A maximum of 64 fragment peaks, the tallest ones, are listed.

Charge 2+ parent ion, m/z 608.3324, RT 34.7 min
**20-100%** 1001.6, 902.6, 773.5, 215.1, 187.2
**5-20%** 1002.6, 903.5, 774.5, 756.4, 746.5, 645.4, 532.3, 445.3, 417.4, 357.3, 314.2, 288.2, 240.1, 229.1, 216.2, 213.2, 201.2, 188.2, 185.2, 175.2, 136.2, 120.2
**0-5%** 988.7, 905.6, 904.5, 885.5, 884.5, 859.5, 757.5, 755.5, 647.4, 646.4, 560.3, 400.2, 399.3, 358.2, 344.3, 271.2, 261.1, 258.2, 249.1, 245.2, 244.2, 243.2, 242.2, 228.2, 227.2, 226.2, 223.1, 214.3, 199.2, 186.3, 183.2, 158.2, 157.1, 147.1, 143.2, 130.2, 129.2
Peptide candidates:
#1 TLVEQLDELR, 99%
Modified residues: none
Formula: C52H90N14O19
Error: -0.3 ppm
Matched intensity: 66%
Cleavages seen: 8 of 9
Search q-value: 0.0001
Protein's organism: Apis mellifera
Residues whose order the peaks leave open: T1-L2
Peak annotations: [(187.2, "a2"), (215.1, "b2"), (1001.6, "y8"), (902.6, "y7"), (773.5, "y6"), (1002.6, "y8 isotope"), (417.4, "y3"), (645.4, "y5"), (903.5, "y7 isotope"), (288.2, "y2"), (175.2, "y1"), (532.3, "y4"), (774.5, "y6 isotope"), (314.2, "b3"), (884.5, "y7-H2O"), (646.4, "y5 isotope"), (157.1, "y1-H2O"), (271.2, "y2-NH3"), (755.5, "y6-H2O"), (399.3, "y3-H2O")]

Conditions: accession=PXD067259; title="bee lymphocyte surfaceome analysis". This one is from Apis mellifera. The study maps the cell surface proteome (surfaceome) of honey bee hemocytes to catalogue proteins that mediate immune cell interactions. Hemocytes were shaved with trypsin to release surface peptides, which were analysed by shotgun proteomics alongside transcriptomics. Recorded for this sample: material: hemocytes; extract: cell-surface tryptic shaving peptides. The protease used was trypsin. Spectra were recorded on Orbitrap Exploris 240 using HCD fragmentation. Fragments were measured at unit resolution, so match them within 0.5 m/z.